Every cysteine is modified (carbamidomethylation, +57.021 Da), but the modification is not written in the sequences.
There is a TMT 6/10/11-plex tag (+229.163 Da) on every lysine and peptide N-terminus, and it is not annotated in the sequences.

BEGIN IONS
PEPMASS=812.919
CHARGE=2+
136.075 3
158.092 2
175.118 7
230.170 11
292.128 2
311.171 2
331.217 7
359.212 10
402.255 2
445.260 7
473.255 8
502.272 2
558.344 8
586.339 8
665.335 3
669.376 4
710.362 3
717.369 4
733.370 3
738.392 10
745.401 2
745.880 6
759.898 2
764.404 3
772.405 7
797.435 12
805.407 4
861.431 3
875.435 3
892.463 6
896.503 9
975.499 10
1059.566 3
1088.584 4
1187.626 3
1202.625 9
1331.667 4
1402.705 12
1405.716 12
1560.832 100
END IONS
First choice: ENLM(ox)QVYQQAR (confidence 99%)
Formula: C66[13C]4H114N19[15N]O22S; Calculated mass: 1623.8242 Da; Matched intensity: 46%; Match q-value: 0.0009; Cleavage: one end was not made by the enzyme; Order not fixed by the main ion series: Q8-A10
Peak labels:
m/z 797.435: b5-CH4SO
m/z 230.170: intact tag
m/z 359.212: b1
m/z 975.499: y8-CH4SO
m/z 896.503: b6-CH4SO
m/z 1202.625: y10-CH4SO
m/z 473.255: b2
m/z 558.344: a3
m/z 586.339: b3
m/z 331.217: a1
m/z 445.260: a2
m/z 175.118: y1
m/z 892.463: y7
m/z 669.376: b4-CH4SO
m/z 1088.584: y9-CH4SO
m/z 1059.566: b7-CH4SO
m/z 665.335: y5
m/z 764.404: y6
m/z 861.431: b5
m/z 1187.626: b8-CH4SO
m/z 875.435: y7-NH3
m/z 733.370: b4
m/z 136.075: Imm-Y
m/z 158.092: y1-NH3
m/z 502.272: y4

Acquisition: The peptides come from proteins digested with trypsin. The instrument was Orbitrap Fusion Lumos.